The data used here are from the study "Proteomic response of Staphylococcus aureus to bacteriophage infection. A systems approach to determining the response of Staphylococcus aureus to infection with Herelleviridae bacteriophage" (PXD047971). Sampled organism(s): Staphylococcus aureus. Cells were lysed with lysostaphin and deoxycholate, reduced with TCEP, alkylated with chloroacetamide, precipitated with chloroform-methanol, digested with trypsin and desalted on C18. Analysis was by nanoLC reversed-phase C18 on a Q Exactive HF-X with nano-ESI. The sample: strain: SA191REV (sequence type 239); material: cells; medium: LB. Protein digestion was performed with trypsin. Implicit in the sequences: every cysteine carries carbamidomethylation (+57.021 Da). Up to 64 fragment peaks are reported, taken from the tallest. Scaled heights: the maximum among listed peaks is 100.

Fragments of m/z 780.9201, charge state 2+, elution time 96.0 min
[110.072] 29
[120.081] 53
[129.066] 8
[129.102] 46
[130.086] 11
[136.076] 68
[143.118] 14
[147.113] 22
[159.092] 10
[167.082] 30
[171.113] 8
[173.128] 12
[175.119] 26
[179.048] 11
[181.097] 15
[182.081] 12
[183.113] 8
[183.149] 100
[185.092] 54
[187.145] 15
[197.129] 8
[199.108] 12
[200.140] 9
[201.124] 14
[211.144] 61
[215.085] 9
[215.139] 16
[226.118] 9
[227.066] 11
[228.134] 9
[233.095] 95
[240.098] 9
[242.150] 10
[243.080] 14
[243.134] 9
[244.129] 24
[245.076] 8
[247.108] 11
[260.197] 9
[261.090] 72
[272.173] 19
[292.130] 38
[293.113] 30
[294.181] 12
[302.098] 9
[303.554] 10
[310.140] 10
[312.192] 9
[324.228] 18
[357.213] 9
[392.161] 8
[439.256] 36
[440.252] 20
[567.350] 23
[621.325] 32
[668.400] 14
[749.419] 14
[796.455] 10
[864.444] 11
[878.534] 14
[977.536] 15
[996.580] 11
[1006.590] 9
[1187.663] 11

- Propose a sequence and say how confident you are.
  EMLPILDKPTIQY [secure, 99%]

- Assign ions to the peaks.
  a2 at 233.10, b2 at 261.09, Imm-Y at 136.08, y2-H2O at 292.13, int PILD at 439.26, y5 at 621.33, y2-NH3 at 293.11, int PILDK at 567.35, int PTIQ at 440.25, int LPI at 324.23, y8 at 977.54, b2-H2O at 243.08, y6 at 749.42, y1 at 182.08, int PTI-H2O at 294.18, y10 at 1187.66, y7 at 864.44, y2 at 310.14, int PTI at 312.19, int LDK at 357.21